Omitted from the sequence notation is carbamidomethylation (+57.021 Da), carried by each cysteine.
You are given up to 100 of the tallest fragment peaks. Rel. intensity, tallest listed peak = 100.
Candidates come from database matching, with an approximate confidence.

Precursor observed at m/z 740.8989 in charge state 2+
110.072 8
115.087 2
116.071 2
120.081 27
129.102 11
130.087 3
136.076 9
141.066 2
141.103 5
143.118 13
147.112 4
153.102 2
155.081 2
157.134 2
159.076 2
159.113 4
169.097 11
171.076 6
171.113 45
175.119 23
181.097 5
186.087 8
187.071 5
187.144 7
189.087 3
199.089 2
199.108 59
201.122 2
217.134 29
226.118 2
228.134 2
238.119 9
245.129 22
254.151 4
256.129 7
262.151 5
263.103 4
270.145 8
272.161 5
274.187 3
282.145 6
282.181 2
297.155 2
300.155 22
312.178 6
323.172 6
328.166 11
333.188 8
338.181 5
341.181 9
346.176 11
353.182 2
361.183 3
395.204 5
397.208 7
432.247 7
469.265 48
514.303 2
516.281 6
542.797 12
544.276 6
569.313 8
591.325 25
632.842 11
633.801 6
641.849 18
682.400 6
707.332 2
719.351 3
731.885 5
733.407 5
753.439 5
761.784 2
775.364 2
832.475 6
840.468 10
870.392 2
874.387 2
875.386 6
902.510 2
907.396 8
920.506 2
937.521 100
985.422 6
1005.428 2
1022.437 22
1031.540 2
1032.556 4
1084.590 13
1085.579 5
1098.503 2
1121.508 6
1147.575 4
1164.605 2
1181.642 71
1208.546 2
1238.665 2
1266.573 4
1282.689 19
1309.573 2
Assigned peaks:
- y9+, 937.521
- y11+, 1181.642
- b2+, 199.108
- y9++, 469.265
- a2+, 171.113
- PF-CO internal, 217.134
- F immonium, 120.081
- y11++, 591.325
- y1+, 175.119
- PF internal, 245.129
- b3+, 300.155
- y12+, 1282.689
- y12++, 641.849
- y10+, 1084.590
- y10++, 542.797
- y12-H2O++, 632.842
- TPF-H2O internal, 328.166
- TPF internal, 346.176
- y8+, 840.468
- PSA-H2O internal, 238.119
- H immonium, 110.072
- y3+, 333.188
- y5+, 569.313
- b4+, 397.208
- PSA internal, 256.129
- a5+, 516.281
- b5+, 544.276
- y6+, 682.400
- b3-H2O+, 282.145
- y7+, 753.439
- b2-H2O+, 181.097
- y2+, 262.151
- a3+, 272.161
- HVAS internal, 395.204
- SA-H2O internal, 141.066
- SA internal, 159.076
- y11-NH3+, 1164.605
Best match: TPTPFPSALHVASR
Estimated confidence: 0.99
PTMs: none; Theoretical neutral mass: 1479.7834 Da; Precursor error: -0.1 ppm; Share of listed intensity explained: 70%; Bonds covered: 11 of 13; Protein: Uncharacterized protein (MXAN_2365, Q1D9T8); Position in protein: 552-565; Order not fixed by the main ion series: T1-P2, H10-V11

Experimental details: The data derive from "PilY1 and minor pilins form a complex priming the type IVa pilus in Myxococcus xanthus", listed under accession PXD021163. Organism of origin: Myxococcus xanthus DK 1622. Sample conditions: strain: DK1622 derivative. Digestion of the proteins employed trypsin. Mass spectrometer: Q Exactive.